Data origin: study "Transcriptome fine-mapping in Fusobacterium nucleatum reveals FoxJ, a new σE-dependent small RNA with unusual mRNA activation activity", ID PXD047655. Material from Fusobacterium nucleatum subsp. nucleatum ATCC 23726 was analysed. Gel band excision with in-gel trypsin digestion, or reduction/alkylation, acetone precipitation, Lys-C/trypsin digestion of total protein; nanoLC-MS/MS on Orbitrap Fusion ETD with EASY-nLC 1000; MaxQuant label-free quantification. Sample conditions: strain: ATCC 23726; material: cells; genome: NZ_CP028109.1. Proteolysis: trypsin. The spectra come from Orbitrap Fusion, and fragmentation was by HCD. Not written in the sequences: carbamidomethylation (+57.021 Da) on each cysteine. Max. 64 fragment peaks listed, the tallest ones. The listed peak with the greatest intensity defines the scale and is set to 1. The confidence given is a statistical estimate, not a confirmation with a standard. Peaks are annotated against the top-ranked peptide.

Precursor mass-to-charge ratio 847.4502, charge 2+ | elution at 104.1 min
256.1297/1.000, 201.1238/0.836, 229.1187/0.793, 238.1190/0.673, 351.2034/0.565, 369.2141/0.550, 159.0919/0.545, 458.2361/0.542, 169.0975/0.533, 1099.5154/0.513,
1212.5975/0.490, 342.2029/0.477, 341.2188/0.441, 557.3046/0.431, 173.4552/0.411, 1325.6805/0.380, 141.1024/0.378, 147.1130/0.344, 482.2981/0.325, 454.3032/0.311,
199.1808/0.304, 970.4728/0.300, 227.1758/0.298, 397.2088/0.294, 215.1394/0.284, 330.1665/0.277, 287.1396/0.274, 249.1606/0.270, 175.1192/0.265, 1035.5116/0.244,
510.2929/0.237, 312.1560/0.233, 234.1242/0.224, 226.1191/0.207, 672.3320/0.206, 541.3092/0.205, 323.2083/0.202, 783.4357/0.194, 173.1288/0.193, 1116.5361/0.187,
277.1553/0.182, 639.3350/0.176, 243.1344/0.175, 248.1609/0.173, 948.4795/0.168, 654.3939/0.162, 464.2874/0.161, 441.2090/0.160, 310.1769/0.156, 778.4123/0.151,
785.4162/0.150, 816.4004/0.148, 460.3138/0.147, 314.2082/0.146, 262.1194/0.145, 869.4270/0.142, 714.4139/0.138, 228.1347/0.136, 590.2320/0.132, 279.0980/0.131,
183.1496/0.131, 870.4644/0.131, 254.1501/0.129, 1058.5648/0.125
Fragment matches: {"147.1130": "y1 +K", "310.1769": "y2 +Y", "397.2088": "y3 +S", "510.2929": "y4 +L", "639.3350": "y5 +E", "869.4270": "y7 +TE", "970.4728": "y8 +T", "1099.5154": "y9 +E", "1212.5975": "y10 +I", "1325.6805": "y11 +L", "169.0975": "b2 +PA", "256.1297": "b3 +S", "369.2141": "b4 +I", "482.2981": "b5 +L", "238.1190": "b3-H2O", "351.2034": "b4-H2O", "464.2874": "b5-H2O", "141.1024": "a2", "228.1347": "a3", "341.2188": "a4", "454.3032": "a5", "312.1560": "int ELS-H2O", "314.2082": "int SIL", "330.1665": "int ELS"}
Best candidate: PASILIETTEELSYK
How sure: 99%
Elemental formula: C76H124N16O27
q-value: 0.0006
Protein: Phosphoribosylformylglycinamidine synthase (purL, D5RA32)
Location: 903-917